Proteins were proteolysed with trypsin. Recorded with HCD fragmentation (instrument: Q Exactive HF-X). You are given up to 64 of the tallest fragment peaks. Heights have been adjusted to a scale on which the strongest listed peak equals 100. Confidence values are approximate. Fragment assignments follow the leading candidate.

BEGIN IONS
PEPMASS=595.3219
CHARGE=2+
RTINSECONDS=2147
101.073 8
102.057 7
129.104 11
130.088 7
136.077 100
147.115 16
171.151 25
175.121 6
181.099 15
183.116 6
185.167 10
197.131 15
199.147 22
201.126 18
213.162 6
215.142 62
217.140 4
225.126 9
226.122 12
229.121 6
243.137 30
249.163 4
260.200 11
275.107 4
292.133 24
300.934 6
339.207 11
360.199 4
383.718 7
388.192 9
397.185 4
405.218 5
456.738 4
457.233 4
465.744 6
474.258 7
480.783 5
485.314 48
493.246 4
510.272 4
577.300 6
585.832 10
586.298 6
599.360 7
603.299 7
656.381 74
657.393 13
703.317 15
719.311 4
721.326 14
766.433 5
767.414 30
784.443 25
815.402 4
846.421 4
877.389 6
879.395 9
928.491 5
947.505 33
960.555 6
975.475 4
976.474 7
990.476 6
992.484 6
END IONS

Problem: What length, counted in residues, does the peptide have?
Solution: Its length is 10 residues.

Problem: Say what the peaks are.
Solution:
147.115	y1+ +K
260.200	y2+ +L
485.314	y4+ +PQ
599.360	y5+ +N
656.381	y6+ +G
784.443	y7+ +Q
947.505	y8+ +Y
474.258	y8++
243.137	b2+ +EL
129.104	y1-H2O+
130.088	y1-NH3+
767.414	y7-NH3+
465.744	y8-NH3++
225.126	b2-H2O+
388.192	b3-H2O+
102.057	a1+
215.142	a2+
226.122	internal-PQ
292.133	internal-YQ
339.207	internal-PQL
397.185	internal-QGNP
405.218	internal-LYQ
101.073	imm(Q)
136.077	imm(Y)

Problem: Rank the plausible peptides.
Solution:
#1 ELYQGNPQLK	confident, 99%

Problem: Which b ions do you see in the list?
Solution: b2.